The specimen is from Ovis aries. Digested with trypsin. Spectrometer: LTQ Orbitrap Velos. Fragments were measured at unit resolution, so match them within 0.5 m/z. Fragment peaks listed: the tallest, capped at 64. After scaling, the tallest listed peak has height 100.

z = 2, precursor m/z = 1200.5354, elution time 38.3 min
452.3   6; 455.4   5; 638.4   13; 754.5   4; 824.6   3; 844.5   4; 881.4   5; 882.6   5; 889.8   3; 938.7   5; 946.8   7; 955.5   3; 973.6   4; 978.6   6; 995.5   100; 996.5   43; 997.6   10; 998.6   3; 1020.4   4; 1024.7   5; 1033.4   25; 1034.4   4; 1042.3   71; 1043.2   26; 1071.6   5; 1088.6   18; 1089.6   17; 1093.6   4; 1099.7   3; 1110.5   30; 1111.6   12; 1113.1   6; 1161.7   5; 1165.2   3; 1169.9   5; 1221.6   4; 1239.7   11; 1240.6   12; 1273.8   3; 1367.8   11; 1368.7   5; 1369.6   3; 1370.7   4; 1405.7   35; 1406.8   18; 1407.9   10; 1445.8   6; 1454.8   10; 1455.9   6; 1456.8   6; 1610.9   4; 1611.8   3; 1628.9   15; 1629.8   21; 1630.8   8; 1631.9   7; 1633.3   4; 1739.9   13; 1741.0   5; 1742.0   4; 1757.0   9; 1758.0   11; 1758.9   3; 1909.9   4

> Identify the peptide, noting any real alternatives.
* TTDPTKQC[Propionamide]SKEDGGGWWYNR	90%

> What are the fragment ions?
y3 452.3
y4 638.4
b7-H2O 754.5
y5 824.6
y6 881.4
y7 938.7
y8-NH3 978.6
y8 995.5
y8 M+1 996.5
b9 1033.4
b9 M+1 1034.4
y17 2+ 1042.3
y9-NH3 1093.6
y18 2+ 1099.7
y9 1110.5
y9 M+1 1111.6
b10 1161.7
y10-H2O 1221.6
y10 1239.7
b11-NH3 1273.8
y11 1367.8
y11 M+1 1368.7
b12 1405.7
b12 M+1 1406.8
b13-NH3 1445.8
y12 1454.8
y12 M+1 1455.9
y13-H2O 1610.9
y13 1628.9
y14-NH3 1739.9
y14-NH3 M+1 1741.0
y14 1757.0
y14 M+1 1758.0

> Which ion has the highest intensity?
m/z 995.5 corresponds to y8, i.e. the last 8 residues (GGGWWYNR), charge 1+.

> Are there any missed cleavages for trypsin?
Yes, 2: after K6 and K10.